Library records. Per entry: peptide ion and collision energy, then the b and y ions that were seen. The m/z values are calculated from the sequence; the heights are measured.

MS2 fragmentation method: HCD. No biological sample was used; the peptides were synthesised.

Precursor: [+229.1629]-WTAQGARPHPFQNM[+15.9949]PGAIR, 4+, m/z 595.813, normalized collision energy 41
(175.1190; 2000)[y1] (257.1608; 500)[y5^2+]
(288.2030; 300)[y2] (359.2401; 200)[y3]
(412.2263; 400)[b9^3+] (416.2616; 1700)[y4]
(500.7799; 1600)[b7^2+] (513.3143; 6001)[y5]
(517.2972; 1000)[b2] (536.2862; 200)[b12^3+]
(536.6123; 100)[y14^3+] (549.3063; 700)[b8^2+]
(588.3343; 900)[b3] (617.8358; 10000)[b9^2+]
(660.3497; 200)[y6] (666.3621; 500)[b10^2+]
(716.3929; 400)[b4] (739.8964; 1000)[b11^2+]
(774.3927; 400)[y7] (803.9257; 500)[b12^2+]
(804.4148; 500)[y14^2+] (844.4515; 200)[b6]
(860.9471; 500)[b13^2+] (902.4512; 300)[y8]
(1049.5197; 400)[y9]

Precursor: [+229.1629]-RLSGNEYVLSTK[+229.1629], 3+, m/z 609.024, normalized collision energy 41
(193.6393; 300)[b1^2+] (293.6974; 100)[b3^2+]
(322.2081; 300)[b4^2+] (376.2757; 4199)[y1]
(379.2296; 1899)[b5^2+] (386.2713; 500)[b1]
(443.7508; 10000)[b6^2+] (477.3234; 3601)[y2]
(525.2825; 4399)[b7^2+] (564.3555; 7998)[y3]
(574.8167; 1100)[b8^2+] (631.3588; 100)[b9^2+]
(643.4089; 400)[b4] (677.4395; 5098)[y4]
(757.4518; 1400)[b5] (776.5079; 1100)[y5]
(886.4944; 4700)[b6] (939.5712; 200)[y6]
(1049.5577; 1700)[b7] (1148.6261; 400)[b8]

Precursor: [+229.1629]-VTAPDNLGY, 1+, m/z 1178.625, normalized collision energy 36
(239.1026; 200)[y2] (329.2386; 6201)[b1]
(430.2863; 10000)[b2] (501.3234; 6401)[b3]
(678.3093; 600)[y6] (713.4031; 4399)[b5]
(827.4460; 3201)[b6] (940.5301; 700)[b7]
(997.5516; 300)[b8]

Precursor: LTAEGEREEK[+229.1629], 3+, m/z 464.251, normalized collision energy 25
(215.1390; 1200)[b2] (376.2757; 200)[y1]
(395.7346; 100)[y4^2+] (415.2187; 100)[b4]
(460.2560; 200)[y5^2+] (488.7667; 1600)[y6^2+]
(505.3183; 100)[y2] (553.2880; 1899)[y7^2+]
(588.8065; 10000)[y8^2+] (639.3304; 5200)[y9^2+]

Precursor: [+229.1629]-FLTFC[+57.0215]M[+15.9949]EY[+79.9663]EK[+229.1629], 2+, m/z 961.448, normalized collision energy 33
(376.2757; 9199)[y1] (377.2386; 10000)[b1]
(490.3227; 9302)[b2] (505.3183; 2400)[y2]
(591.3704; 7500)[b3] (738.4388; 4099)[b4]
(748.3480; 2400)[y3] (898.4694; 3799)[b5]
(1331.5250; 1400)[y7] (1432.5728; 1100)[y8]
(1546.6196; 1100)[b9]

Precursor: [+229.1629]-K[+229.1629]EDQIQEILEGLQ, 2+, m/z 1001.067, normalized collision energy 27
(147.0764; 2000)[y1] (260.1605; 1000)[y2]
(317.1819; 700)[y3] (446.2245; 1300)[y4]
(559.3086; 1700)[y5] (587.4281; 300)[b1]
(600.8531; 900)[b6^2+] (665.3744; 4099)[b7^2+]
(672.3926; 400)[y6] (716.4707; 300)[b2]
(721.9164; 7002)[b8^2+] (778.4584; 6499)[b9^2+]
(801.4352; 200)[y7] (831.4976; 2000)[b3]
(842.9797; 9399)[b10^2+] (871.4905; 10000)[b11^2+]
(928.0325; 5698)[b12^2+] (959.5562; 300)[b4]
(1072.6403; 600)[b5] (1170.6365; 100)[y10]
(1200.6989; 400)[b6] (1329.7415; 500)[b7]
(1442.8256; 800)[b8] (1555.9095; 400)[b9]
(1684.9521; 100)[b10]

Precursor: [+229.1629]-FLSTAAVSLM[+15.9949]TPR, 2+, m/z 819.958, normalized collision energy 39
(175.1190; 1613)[y1] (272.1717; 4033)[y2]
(373.2194; 968)[y3] (377.2386; 6772)[b1]
(490.3227; 3547)[b2] (577.3547; 1936)[b3]
(678.4024; 1774)[b4] (749.4395; 3225)[b5]
(820.4766; 10000)[b6] (919.5450; 2903)[b7]
(961.5135; 323)[y9] (1006.5771; 2258)[b8]
(1119.6611; 323)[b9] (1149.5933; 323)[y11]
(1262.6772; 323)[y12]

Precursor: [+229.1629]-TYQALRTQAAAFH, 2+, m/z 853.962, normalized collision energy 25
(156.0768; 5098)[y1] (303.1452; 2000)[y2]
(331.2179; 800)[b1] (374.1823; 900)[y3]
(445.2194; 500)[y4] (494.2812; 600)[b2]
(516.2565; 400)[y5] (596.3378; 200)[b8^2+]
(622.3398; 700)[b3] (631.8564; 300)[b9^2+]
(667.3749; 700)[b10^2+] (693.3769; 500)[b4]
(702.8935; 3899)[b11^2+] (776.4277; 10000)[b12^2+]
(806.4610; 300)[b5] (962.5621; 400)[b6]
(1014.5479; 400)[y9] (1085.5851; 500)[y10]
(1213.6437; 300)[y11] (1262.7054; 500)[b9]
(1333.7426; 600)[b10] (1376.7069; 900)[y12]
(1404.7797; 1200)[b11] (1551.8481; 3101)[b12]

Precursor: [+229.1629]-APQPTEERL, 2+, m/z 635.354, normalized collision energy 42
(132.1019; 200)[y1] (288.2030; 2500)[y2]
(301.2073; 10000)[b1] (398.2601; 700)[b2]
(417.2456; 3301)[y3] (526.3187; 5000)[b3]
(546.2882; 300)[y4] (569.8063; 400)[b8^2+]
(647.3359; 200)[y5] (724.4191; 500)[b5]
(744.3887; 1899)[y6] (853.4617; 700)[b6]
(872.4472; 200)[y7] (969.5000; 3000)[y8]
(982.5043; 400)[b7]

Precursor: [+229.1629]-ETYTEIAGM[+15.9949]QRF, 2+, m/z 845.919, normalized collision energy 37
(166.0863; 300)[y1] (322.1874; 600)[y2]
(359.2128; 4700)[b1] (450.2459; 1600)[y3]
(460.2605; 2900)[b2] (623.3238; 2400)[b3]
(654.3028; 200)[y5] (724.3715; 2300)[b4]
(763.3795; 400)[b11^2+] (838.4240; 2200)[y7]
(853.4141; 10000)[b5] (966.4982; 4299)[b6]
(1037.5353; 3101)[b7] (1094.5568; 2600)[b8]
(1231.5776; 200)[y10] (1332.6252; 300)[y11]

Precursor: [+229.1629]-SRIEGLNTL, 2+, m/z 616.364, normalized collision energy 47
(132.1019; 5855)[y1] (233.1496; 5428)[y2]
(317.2022; 2999)[b1] (347.1925; 286)[y3]
(358.2186; 10000)[b4^2+] (386.7294; 8284)[b5^2+]
(443.2714; 2571)[b6^2+] (458.2665; 143)[y8^2+]
(473.3033; 3142)[b2] (500.2929; 4572)[b7^2+]
(550.8167; 286)[b8^2+] (586.3874; 429)[b3]
(715.4300; 2286)[b4] (772.4515; 3429)[b5]
(885.5355; 1143)[b6] (915.5258; 714)[y8]
(999.5784; 1143)[b7]

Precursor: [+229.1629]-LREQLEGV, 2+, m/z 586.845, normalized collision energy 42
(118.0863; 5498)[y1] (175.1077; 6333)[y2]
(304.1503; 500)[y3] (343.2543; 4500)[b1]
(378.7319; 9668)[b4^2+] (435.2740; 3667)[b5^2+]
(499.3554; 1333)[b2] (499.7953; 10000)[b6^2+]
(528.3060; 3667)[b7^2+] (628.3979; 7666)[b3]
(756.4565; 2834)[b4] (830.4366; 833)[y7]
(869.5406; 1000)[b5] (1055.6046; 667)[b7]

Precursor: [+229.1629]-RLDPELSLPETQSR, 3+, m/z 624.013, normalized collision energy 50
(175.1190; 2100)[y1] (193.6393; 4600)[b1^2+]
(246.1323; 100)[y4^2+] (250.1813; 500)[b2^2+]
(262.1510; 600)[y2] (307.6948; 10000)[b3^2+]
(356.2212; 300)[b4^2+] (386.2713; 1801)[b1]
(390.2096; 300)[y3] (420.7425; 900)[b5^2+]
(477.2845; 100)[b6^2+] (491.2572; 1600)[y4]
(499.3554; 600)[b2] (520.8005; 100)[b7^2+]
(614.3823; 3000)[b3] (620.2998; 800)[y5]
(711.4351; 100)[b4] (717.3526; 1400)[y6]
(830.4366; 100)[y7] (840.4777; 500)[b5]
(917.4687; 200)[y8]

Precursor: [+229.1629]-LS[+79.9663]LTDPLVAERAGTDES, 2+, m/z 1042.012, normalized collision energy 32
(343.2543; 2200)[b1] (510.2526; 700)[b2]
(579.2256; 200)[y6] (623.3367; 500)[b3]
(735.3268; 1300)[y7] (752.9023; 600)[b11^2+]
(788.4209; 200)[b12^2+] (839.4113; 5400)[b5]
(864.3694; 400)[y8] (867.4554; 200)[b14^2+]
(924.9689; 3000)[b15^2+] (935.4065; 1700)[y9]
(989.4902; 500)[b16^2+] (1034.4749; 800)[y10]
(1148.6166; 400)[b8] (1244.6117; 10000)[y12]
(1359.6387; 500)[y13] (1460.6864; 300)[y14]
(1573.7704; 500)[y15]